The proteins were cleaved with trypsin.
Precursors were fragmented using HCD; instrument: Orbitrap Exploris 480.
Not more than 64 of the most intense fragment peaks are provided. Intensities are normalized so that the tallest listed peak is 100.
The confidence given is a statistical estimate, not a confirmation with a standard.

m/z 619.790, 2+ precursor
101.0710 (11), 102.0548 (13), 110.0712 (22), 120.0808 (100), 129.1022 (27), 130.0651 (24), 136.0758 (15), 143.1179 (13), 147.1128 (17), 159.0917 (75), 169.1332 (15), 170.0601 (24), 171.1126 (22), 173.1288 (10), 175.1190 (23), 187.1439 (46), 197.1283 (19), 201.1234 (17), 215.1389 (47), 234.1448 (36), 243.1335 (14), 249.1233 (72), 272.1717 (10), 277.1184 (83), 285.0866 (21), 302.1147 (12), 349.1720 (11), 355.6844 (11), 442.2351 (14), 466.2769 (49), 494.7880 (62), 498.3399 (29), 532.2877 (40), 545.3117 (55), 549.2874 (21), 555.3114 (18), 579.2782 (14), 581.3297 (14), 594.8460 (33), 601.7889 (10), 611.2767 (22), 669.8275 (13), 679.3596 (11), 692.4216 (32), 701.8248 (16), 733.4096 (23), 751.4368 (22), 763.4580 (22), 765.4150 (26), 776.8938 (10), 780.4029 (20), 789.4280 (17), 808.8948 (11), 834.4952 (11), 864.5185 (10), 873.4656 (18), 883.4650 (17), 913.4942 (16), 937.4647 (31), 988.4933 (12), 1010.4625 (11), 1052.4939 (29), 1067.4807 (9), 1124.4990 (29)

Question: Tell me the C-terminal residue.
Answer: Lysine (K)

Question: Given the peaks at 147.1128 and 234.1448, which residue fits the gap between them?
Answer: Delta = 87.0320; match: serine (S) (residue mass 87.0320).

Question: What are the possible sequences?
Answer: WDGM[+15.9949]LASLDSK - high

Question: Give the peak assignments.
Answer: y1 at 147.1128, y2 at 234.1448, y3 at 349.1720, y5 at 549.2874, y7 at 733.4096, y9 at 937.4647, y10 at 1052.4939, b2 at 302.1147, y1-H2O at 129.1022, y9-CH4SO at 873.4656, y10-CH4SO at 988.4933, p-NH3++ at 611.2767, immonium W at 159.0917

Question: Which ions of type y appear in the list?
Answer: y1, y2, y3, y5, y7, y9 and y10.

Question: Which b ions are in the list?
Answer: b2.

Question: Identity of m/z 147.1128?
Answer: m/z 147.1128 is y1: the last residue (K), charge 1+.